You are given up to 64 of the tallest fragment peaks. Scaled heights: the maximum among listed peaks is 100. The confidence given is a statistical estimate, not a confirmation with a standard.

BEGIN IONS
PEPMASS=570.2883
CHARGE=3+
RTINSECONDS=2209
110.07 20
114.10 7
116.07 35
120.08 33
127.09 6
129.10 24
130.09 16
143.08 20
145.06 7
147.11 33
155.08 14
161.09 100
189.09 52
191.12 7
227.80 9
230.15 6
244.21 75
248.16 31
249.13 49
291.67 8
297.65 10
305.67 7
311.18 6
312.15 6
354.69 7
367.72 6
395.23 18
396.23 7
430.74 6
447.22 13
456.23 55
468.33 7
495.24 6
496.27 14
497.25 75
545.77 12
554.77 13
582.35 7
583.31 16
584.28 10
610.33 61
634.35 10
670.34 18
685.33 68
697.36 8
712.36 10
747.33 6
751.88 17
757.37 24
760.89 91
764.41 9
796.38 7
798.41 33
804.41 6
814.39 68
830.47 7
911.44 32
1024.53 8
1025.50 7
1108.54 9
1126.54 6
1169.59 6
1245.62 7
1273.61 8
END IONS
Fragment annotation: 116.07 y2-NH3^2; 120.08 imm F; 127.09 internal PG-CO; 129.10 y1-H2O; 130.09 y1-NH3; 145.06 internal GS; 147.11 y1; 155.08 internal PG; 161.09 a2; 189.09 b2; 230.15 y2-H2O; 248.16 y2; 395.23 y3; 447.22 y9-H2O^2; 456.23 y9^2; 496.27 y4; 497.25 internal PGRAD; 554.77 b12-H2O^2; 583.31 y5; 610.33 internal PGRADL; 670.34 y6; 685.33 b7; 712.36 y14^2; 751.88 y15-H2O^2; 757.37 y7; 760.89 y15^2; 796.38 y8-H2O; 798.41 b8; 804.41 y16^2; 814.39 y8; 911.44 y9; 1024.53 y10; 1108.54 b12-H2O; 1126.54 b12
Ranked matches:
* TSPGRADLPGSSSTFTK, 99%
Monoisotopic mass: 1707.8428 Da | Mass error: +0.2 ppm | Intensity explained: 74% | Backbone bonds with an ion: 13 of 16 | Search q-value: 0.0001 | From protein: Sorbin and SH3 domain-containing protein 2 (Sorbs2, Q3UTJ2) | Location: 357-373 | Precursor neutral mass: 1707.843 Da | Residues whose order the peaks leave open: G4-D7

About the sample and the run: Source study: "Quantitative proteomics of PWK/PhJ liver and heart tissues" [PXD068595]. This sample is of Mus musculus origin. Conditions of this sample: strain: PWK/PhJ; material: heart. Cleaved with trypsin. The measurements used Orbitrap Exploris 480 as the mass spectrometer and HCD for fragmentation.